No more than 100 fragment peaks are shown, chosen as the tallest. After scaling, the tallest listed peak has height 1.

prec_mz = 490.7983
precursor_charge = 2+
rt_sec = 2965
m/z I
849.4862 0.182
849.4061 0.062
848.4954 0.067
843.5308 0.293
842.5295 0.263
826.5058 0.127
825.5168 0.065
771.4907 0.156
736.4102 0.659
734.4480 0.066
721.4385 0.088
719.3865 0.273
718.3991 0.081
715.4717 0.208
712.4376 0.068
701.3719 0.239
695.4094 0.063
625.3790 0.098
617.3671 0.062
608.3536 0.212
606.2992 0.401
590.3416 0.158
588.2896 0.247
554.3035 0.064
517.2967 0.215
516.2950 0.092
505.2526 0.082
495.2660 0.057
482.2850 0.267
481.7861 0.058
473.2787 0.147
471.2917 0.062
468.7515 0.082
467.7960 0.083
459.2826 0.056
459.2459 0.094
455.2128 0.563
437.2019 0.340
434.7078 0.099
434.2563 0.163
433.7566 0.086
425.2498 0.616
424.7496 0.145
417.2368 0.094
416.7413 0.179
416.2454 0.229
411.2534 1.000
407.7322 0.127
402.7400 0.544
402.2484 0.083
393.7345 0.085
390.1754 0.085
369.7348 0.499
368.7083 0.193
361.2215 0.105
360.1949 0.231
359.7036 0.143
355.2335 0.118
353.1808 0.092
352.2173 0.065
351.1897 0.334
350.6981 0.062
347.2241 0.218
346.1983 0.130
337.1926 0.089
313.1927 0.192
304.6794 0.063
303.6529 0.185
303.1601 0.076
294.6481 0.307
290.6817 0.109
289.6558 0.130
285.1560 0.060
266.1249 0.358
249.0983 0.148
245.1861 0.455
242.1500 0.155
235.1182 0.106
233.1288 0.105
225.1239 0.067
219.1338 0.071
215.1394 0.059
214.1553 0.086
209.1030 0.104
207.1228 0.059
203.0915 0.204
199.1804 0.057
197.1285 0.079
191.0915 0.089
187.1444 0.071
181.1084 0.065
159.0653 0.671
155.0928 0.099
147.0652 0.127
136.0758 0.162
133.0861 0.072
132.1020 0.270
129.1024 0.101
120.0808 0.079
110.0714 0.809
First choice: HQKTLQLL (99%)
Calculated mass: 979.5815 Da | Bond coverage: 6 of 7 | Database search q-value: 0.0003 | Measured neutral mass: 979.582 Da
Annotation: 132.10: y1 +L, 245.19: y2 +L, 715.47: y6, 843.53: y7 +Q, 266.12: b2 +HQ, 495.27: b4 +KT, 608.35: b5 +L, 304.68: b5 2+, 736.41: b6 +Q, 368.71: b6 2+, 849.49: b7 +L, 425.25: b7 2+, 355.23: y3-H2O, 825.52: y7-H2O, 826.51: y7-NH3, 249.10: b2-NH3, 590.34: b5-H2O, 718.40: b6-H2O, 719.39: b6-NH3, 359.70: b6-H2O 2+, 360.19: b6-NH3 2+, 416.25: b7-H2O 2+, 416.74: b7-NH3 2+, 482.29: precursor-NH3 2+, 471.29: QKTL internal, 110.07: imm. H

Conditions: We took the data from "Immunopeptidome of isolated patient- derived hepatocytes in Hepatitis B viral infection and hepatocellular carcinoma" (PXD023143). Sample from Homo sapiens. Conditions of this sample: extract: HLA-I bound peptides (immunoprecipitation). These peptides were analyzed without prior protease digestion. Mass spectrometer: Orbitrap Fusion Lumos. Fragmentation method: HCD.